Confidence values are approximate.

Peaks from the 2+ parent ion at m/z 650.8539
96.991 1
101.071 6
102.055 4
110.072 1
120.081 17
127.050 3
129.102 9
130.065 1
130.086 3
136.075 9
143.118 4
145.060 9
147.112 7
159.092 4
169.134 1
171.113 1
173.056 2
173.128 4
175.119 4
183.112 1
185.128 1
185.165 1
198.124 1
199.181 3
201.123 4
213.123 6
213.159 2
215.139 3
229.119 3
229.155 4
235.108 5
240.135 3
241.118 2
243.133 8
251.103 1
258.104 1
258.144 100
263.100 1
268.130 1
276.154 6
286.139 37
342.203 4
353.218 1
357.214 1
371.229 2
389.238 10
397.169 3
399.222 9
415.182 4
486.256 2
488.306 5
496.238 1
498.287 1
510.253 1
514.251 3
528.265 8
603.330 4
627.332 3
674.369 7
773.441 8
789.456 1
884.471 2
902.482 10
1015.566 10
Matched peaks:
| m/z | ion |
|---|---|
| 147.112 | y1 |
| 773.441 | y7 |
| 902.482 | y8 |
| 1015.566 | y9 |
| 173.056 | b2 |
| 286.139 | b3 |
| 399.222 | b4 |
| 528.265 | b5 |
| 627.332 | b6 |
| 129.102 | y1-H2O |
| 130.086 | y1-NH3 |
| 357.214 | y3-NH3 |
| 884.471 | y8-H2O |
| 268.130 | b3-H2O |
| 510.253 | b5-H2O |
| 145.060 | a2 |
| 258.144 | a3 |
| 371.229 | a4 |
| 201.123 | int. DL-CO |
| 215.139 | int. LE-CO |
| 229.119 | int. DL |
| 243.133 | int. LE |
| 342.203 | int. DLL |
| 102.055 | Imm-E |
Likeliest peptide: GDLLEVKDGNLK 90%
Modified residues: none; Molecular formula: C56H97N15O20; Mass error: -7.8 ppm; Matched intensity: 64%; Organism: Homo sapiens; Precursor neutral mass: 1299.693 Da; Residues the ladder does not order: G1-D2, K7-L11

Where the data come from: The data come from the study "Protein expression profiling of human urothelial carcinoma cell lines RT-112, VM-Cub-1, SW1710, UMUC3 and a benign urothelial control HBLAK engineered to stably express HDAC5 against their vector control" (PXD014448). The biological material was derived from Homo sapiens. Recorded for this sample: strain: RT-112; material: cultured cells; genotype: HDAC5 overexpression (lentiviral); health: urothelial carcinoma; medium: DMEM GlutaMAX with 10% fetal calf serum. enzyme=trypsin. The measurements used Q Exactive as the mass spectrometer and HCD for fragmentation.